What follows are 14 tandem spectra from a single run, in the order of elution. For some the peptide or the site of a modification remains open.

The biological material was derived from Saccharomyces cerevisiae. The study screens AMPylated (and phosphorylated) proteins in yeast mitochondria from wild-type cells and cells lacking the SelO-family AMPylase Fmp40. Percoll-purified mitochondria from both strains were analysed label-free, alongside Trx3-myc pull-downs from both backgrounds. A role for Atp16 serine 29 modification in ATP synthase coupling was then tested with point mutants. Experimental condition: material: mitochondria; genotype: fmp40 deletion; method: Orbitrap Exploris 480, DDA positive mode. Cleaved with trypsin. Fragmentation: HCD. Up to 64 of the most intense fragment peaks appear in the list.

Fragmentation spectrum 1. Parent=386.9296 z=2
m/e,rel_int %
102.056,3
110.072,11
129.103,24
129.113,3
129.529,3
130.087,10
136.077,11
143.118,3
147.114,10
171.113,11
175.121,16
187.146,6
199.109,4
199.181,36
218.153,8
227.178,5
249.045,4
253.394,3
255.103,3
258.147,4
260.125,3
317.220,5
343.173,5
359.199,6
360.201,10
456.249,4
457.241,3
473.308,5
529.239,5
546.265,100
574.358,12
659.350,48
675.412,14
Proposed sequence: unidentified
Observed mass: 771.845 Da

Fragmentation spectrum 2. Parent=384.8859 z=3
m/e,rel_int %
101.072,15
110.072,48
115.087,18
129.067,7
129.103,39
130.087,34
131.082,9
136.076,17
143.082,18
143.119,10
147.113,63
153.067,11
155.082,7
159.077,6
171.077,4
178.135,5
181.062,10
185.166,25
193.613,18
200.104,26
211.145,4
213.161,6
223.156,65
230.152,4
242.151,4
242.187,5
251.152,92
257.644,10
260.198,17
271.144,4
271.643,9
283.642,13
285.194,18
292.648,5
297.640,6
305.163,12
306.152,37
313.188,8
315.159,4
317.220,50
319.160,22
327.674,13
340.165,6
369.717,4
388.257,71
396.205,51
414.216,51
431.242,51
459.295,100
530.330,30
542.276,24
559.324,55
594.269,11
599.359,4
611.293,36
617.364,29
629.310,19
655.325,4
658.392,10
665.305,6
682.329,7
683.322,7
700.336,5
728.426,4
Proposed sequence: unidentified
Observed mass: 1151.636 Da

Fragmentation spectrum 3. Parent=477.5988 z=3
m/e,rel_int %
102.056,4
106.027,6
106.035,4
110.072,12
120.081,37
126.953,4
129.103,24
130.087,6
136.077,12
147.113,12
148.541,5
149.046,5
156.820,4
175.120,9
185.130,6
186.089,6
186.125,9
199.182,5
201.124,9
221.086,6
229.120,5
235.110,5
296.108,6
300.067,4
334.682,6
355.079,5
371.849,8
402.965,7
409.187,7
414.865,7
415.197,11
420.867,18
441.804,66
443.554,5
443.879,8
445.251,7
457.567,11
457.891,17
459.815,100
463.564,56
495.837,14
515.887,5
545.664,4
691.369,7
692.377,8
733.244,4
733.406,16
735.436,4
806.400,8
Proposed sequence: unidentified
Observed mass: 1429.775 Da

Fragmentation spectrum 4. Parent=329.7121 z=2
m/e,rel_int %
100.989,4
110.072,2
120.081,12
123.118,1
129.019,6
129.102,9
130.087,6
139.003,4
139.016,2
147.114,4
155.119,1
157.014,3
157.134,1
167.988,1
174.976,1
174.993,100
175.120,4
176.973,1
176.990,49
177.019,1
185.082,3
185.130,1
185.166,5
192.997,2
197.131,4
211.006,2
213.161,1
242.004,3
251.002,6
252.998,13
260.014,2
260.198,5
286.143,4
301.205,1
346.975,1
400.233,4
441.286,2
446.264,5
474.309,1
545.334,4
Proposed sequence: unassigned
Observed mass: 657.410 Da

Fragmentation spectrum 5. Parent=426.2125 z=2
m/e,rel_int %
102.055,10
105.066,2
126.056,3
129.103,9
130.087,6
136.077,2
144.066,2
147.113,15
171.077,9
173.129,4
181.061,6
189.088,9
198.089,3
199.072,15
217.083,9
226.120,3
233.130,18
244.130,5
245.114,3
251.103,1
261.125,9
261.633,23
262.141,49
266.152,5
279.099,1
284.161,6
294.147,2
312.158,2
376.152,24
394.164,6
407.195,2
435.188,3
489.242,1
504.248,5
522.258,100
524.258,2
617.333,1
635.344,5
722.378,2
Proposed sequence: ESIPYDK
Assignment confidence: 0.90
Chemical formula: C38H58N8O14
Theoretical neutral mass: 850.4072 Da
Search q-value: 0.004
Organism: Saccharomyces cerevisiae
Observed mass: 850.410 Da
Interpreted peaks:
102.06: a1
129.10: y1-H2O
130.09: y1-NH3
136.08: immonium Y
147.11: y1
189.09: a2
199.07: b2-H2O
217.08: b2
233.13: int(PY-CO)
244.13: y2-H2O
245.11: y2-NH3
251.10: int(YD-CO)
261.13: int(PY)
261.63: y4²⁺
262.14: y2
279.10: int(YD)
312.16: b3-H2O
376.15: int(PYD)
407.20: y3-H2O
504.25: y4-H2O
522.26: y4
617.33: y5-H2O
635.34: y5
722.38: y6

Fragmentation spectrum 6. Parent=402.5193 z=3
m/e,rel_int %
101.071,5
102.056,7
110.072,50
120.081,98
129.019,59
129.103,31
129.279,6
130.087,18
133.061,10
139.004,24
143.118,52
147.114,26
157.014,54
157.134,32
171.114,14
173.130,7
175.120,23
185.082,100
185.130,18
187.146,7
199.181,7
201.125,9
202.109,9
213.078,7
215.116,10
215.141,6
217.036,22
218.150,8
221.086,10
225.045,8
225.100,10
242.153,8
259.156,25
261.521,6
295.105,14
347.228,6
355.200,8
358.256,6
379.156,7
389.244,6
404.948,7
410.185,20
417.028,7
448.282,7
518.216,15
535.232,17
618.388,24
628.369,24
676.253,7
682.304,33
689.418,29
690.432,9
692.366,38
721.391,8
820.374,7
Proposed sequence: GLSEHFNMDR
Assignment confidence: 0.90
Chemical formula: C50H76N16O17S
Theoretical neutral mass: 1204.5295 Da
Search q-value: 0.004
Organism: Saccharomyces cerevisiae
Observed mass: 1204.536 Da
Interpreted peaks:
102.06: immonium E
110.07: immonium H
120.08: immonium F
143.12: a2
171.11: b2
175.12: y1
410.19: y6²⁺
535.23: y4
682.30: y5

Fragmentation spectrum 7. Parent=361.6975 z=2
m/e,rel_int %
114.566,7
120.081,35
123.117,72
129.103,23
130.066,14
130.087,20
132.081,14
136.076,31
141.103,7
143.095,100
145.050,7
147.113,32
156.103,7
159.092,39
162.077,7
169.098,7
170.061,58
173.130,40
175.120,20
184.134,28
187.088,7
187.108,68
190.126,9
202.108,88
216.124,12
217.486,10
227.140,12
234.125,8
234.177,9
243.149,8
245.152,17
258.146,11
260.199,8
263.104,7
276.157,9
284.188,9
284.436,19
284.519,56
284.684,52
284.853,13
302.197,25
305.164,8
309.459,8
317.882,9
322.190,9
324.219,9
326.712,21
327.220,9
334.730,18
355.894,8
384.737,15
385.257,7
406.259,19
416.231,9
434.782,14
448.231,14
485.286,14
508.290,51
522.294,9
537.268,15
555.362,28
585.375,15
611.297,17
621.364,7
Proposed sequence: no confident match
Observed mass: 721.380 Da

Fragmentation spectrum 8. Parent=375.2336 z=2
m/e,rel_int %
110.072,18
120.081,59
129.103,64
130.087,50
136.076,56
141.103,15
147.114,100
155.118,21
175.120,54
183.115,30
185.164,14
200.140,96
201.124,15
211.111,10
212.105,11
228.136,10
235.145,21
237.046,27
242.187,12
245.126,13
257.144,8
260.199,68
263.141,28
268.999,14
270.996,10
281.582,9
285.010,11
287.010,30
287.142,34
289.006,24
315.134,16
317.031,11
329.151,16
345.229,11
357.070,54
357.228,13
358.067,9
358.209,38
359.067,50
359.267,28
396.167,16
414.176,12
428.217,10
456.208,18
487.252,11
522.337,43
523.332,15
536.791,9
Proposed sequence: not identified
Observed mass: 748.453 Da

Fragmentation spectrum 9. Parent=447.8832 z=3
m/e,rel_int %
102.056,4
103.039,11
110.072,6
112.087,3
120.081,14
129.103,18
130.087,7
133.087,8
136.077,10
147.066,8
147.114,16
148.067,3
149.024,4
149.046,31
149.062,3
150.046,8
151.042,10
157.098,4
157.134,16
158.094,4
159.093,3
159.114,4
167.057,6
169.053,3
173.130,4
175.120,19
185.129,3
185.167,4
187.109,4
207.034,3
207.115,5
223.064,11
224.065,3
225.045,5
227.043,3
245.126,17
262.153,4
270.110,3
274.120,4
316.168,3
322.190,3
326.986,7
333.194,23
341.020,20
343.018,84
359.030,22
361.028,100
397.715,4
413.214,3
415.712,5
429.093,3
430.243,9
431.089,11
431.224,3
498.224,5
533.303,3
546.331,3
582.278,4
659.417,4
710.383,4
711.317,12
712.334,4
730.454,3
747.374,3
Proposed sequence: no peptide assigned
Observed mass: 1340.628 Da

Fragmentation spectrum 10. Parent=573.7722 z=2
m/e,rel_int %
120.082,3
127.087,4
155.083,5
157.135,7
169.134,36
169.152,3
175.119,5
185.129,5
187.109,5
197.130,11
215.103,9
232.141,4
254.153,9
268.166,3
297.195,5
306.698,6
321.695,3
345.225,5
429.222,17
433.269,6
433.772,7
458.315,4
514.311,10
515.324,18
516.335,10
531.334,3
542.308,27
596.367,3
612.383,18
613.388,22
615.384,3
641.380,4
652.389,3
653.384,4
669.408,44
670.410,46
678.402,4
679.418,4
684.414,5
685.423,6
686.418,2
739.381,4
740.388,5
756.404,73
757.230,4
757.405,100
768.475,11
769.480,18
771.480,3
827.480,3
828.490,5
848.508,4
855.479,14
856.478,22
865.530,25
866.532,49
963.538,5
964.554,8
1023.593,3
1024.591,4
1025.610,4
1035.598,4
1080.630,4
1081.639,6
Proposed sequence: no reliable match
Observed mass: 1145.530 Da

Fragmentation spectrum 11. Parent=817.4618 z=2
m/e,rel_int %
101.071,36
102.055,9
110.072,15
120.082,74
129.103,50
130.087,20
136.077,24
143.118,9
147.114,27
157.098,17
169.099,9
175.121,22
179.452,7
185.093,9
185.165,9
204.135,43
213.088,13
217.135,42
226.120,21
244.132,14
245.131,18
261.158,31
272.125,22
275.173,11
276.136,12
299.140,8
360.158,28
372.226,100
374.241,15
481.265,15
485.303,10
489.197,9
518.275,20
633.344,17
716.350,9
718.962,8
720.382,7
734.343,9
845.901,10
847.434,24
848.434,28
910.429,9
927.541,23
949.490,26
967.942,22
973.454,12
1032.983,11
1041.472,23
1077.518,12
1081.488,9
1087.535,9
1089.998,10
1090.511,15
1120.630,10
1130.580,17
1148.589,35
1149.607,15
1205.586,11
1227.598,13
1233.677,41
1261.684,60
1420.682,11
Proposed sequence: no peptide assigned
Observed mass: 1632.909 Da

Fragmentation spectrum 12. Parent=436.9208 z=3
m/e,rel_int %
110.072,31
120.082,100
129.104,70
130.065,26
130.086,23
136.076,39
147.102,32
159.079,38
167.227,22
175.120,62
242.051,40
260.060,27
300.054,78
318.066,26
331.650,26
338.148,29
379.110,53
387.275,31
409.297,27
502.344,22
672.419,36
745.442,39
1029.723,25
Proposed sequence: no peptide assigned
Observed mass: 1307.741 Da

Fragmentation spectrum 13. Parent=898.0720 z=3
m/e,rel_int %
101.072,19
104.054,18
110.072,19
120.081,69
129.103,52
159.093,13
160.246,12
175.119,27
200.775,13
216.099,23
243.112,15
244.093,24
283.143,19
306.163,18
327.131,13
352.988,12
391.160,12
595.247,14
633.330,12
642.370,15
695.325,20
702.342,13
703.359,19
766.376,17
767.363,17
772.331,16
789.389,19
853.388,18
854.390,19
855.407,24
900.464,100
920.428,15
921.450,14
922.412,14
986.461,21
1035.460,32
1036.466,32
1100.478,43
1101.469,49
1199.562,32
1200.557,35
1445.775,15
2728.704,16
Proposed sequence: no peptide assigned
Observed mass: 2691.194 Da

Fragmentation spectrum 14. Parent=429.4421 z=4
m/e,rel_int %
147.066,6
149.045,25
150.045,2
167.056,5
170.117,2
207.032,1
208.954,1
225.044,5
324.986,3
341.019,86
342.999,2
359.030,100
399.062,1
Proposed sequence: no confident match
Observed mass: 1713.739 Da